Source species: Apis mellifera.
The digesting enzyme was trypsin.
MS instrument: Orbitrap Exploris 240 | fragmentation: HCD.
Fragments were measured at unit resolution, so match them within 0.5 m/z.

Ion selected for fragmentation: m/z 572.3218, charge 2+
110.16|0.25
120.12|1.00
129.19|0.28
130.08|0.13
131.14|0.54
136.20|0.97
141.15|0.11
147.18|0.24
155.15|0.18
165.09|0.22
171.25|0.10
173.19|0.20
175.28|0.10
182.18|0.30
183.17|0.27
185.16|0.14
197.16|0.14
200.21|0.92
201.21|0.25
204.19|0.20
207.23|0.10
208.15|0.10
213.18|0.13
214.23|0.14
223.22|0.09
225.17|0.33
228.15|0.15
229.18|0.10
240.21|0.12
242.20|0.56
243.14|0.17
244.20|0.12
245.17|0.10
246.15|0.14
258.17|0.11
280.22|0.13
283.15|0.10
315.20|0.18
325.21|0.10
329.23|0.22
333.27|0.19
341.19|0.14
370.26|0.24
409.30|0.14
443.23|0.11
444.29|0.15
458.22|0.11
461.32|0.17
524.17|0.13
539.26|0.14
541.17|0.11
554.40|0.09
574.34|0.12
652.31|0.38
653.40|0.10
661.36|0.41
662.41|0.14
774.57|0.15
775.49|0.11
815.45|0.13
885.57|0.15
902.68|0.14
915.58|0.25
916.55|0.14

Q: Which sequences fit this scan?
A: LQQISLQEGK
Confidence in the match: very strong

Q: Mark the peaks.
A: 129.19 = y1-H2O | 147.18 = y1 | 204.19 = y2 | 214.23 = a2 | 225.17 = b2-NH3 | 242.20 = b2 | 315.20 = y3-H2O | 333.27 = y3 | 370.26 = b3 | 443.23 = y4-H2O | 444.29 = y4-NH3 | 461.32 = y4 | 574.34 = y5 | 661.36 = y6 | 662.41 = y6 13C | 774.57 = y7 | 885.57 = y8-NH3 | 902.68 = y8

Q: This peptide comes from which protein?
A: Mitochondrial import inner membrane translocase subunit (726061, A0A7M7GBH7), residues 74 to 83.

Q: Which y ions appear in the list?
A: y1, y2, y3, y4, y5, y6, y7 and y8.